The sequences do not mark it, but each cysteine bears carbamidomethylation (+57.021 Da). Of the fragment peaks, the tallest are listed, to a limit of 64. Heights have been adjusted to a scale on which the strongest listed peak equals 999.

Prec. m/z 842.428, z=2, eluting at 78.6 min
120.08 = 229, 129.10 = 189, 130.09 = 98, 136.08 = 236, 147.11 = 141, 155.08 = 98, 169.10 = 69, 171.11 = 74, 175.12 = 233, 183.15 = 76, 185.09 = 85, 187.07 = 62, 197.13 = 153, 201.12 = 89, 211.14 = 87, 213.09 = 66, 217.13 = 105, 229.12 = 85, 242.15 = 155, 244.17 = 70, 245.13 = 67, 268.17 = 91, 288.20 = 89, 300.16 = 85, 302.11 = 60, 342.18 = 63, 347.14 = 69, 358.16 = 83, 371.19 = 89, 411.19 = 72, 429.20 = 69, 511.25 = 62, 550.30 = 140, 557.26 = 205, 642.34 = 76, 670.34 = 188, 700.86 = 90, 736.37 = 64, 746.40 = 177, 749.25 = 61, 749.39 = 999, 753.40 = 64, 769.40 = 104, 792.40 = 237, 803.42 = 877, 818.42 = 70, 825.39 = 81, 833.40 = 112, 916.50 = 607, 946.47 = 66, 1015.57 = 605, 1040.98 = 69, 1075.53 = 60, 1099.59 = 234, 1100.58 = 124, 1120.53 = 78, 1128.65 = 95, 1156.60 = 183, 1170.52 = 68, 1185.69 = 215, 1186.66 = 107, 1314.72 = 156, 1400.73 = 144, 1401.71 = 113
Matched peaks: 120.08 is Imm-F, 175.12 is y1, 187.07 is b2, 342.18 is int PPF, 550.30 is y10++, 700.86 is y13++, 749.39 is y14++, 792.40 is y7, 1099.59 is y10, 1156.60 is y11, 1400.73 is y13
Sequence: DAPPFGPPIPNGTTFR
Match confidence: 90%
PTMs: none | Calculated monoisotopic mass: 1682.8417 Da | Intensity explained: 27% | Backbone bonds with an ion: 6 of 15 | Source protein: Signal-induced proliferation-associated 1-like protein 3 (Sipa1l3, G3X9J0) | Protein's organism: Mus musculus | Residues whose order the peaks leave open: D1-A2, P4-F5, P7-I9, P10-F15

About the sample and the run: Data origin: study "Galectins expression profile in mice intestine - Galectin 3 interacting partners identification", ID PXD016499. Taxonomy: Mus musculus. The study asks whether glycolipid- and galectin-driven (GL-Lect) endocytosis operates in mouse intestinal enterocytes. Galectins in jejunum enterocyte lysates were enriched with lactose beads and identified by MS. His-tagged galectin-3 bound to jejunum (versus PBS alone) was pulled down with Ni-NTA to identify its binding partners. Recorded for this sample: strain: C57BL/6; material: jejunum enterocytes. Protease: trypsin. Ions fragmented via HCD.